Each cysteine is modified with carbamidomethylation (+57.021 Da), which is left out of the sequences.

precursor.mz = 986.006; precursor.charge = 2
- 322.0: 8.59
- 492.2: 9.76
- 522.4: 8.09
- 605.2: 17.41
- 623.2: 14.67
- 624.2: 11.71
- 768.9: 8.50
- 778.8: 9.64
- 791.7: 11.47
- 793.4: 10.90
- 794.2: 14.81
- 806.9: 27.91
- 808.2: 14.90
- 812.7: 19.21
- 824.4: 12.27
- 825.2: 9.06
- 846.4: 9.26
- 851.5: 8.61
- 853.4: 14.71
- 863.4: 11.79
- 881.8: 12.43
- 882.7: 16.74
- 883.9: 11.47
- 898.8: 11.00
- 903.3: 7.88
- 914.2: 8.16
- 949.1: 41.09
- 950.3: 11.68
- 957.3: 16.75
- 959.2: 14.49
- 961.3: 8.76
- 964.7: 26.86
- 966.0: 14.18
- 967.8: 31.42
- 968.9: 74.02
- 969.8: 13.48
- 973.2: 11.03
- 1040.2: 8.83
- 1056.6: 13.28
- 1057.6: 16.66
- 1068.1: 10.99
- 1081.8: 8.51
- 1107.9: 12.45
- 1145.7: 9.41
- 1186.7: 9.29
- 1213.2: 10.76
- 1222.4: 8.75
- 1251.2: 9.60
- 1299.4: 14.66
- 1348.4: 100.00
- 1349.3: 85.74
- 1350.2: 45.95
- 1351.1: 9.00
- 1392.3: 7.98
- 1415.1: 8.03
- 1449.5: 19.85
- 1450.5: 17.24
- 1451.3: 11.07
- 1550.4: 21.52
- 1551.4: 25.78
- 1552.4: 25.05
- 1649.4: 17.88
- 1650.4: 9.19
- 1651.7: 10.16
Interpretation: AHIVTTPGSGFGPAGEGFIR, probability 0.99
Chemical formula: C89H135N25O26
Monoisotopic mass: 1970.0010 Da
Intensity explained: 36%
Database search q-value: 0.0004
Protein: Aminotransferase class I/classII large domain-containing protein (KP509_13G050800, A0A8T2TFE8)
Position in protein: 467-486
Neutral mass: 1969.997 Da
Assigned peaks:
- 322.0: 8.59 b3
- 492.2: 9.76 y4
- 522.4: 8.09 none
- 605.2: 17.41 b6-H2O
- 623.2: 14.67 b6
- 624.2: 11.71 none
- 768.9: 8.50 none
- 778.8: 9.64 none
- 791.7: 11.47 none
- 793.4: 10.90 none
- 794.2: 14.81 none
- 806.9: 27.91 none
- 808.2: 14.90 none
- 812.7: 19.21 none
- 824.4: 12.27 none
- 825.2: 9.06 none
- 846.4: 9.26 y8 or b9-H2O
- 851.5: 8.61 none
- 853.4: 14.71 none
- 863.4: 11.79 none
- 881.8: 12.43 y18²⁺
- 882.7: 16.74 none
- 883.9: 11.47 none
- 898.8: 11.00 b19²⁺
- 903.3: 7.88 none
- 914.2: 8.16 none
- 949.1: 41.09 none
- 950.3: 11.68 none
- 957.3: 16.75 none
- 959.2: 14.49 none
- 961.3: 8.76 none
- 964.7: 26.86 none
- 966.0: 14.18 none
- 967.8: 31.42 none
- 968.9: 74.02 none
- 969.8: 13.48 none
- 973.2: 11.03 none
- 1040.2: 8.83 none
- 1056.6: 13.28 none
- 1057.6: 16.66 none
- 1068.1: 10.99 b11
- 1081.8: 8.51 none
- 1107.9: 12.45 none
- 1145.7: 9.41 none
- 1186.7: 9.29 none
- 1213.2: 10.76 none
- 1222.4: 8.75 b13
- 1251.2: 9.60 y13
- 1299.4: 14.66 none
- 1348.4: 100.00 y14
- 1349.3: 85.74 y14 isotope
- 1350.2: 45.95 none
- 1351.1: 9.00 none
- 1392.3: 7.98 none
- 1415.1: 8.03 none
- 1449.5: 19.85 y15
- 1450.5: 17.24 y15 isotope
- 1451.3: 11.07 none
- 1550.4: 21.52 y16
- 1551.4: 25.78 y16 isotope
- 1552.4: 25.05 none
- 1649.4: 17.88 y17
- 1650.4: 9.19 y17 isotope
- 1651.7: 10.16 none

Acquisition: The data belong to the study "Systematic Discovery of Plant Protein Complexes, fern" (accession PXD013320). Sampled organism(s): Ceratopteris richardii. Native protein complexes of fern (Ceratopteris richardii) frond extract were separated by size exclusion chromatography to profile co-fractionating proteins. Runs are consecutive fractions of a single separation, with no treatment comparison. Conditions of this sample: run type: fraction series; material: frond extract; extract: native extract, size exclusion chromatography. Enzyme: trypsin. The data come from Orbitrap Fusion. Fragments were measured at unit resolution, so match them within 0.5 m/z.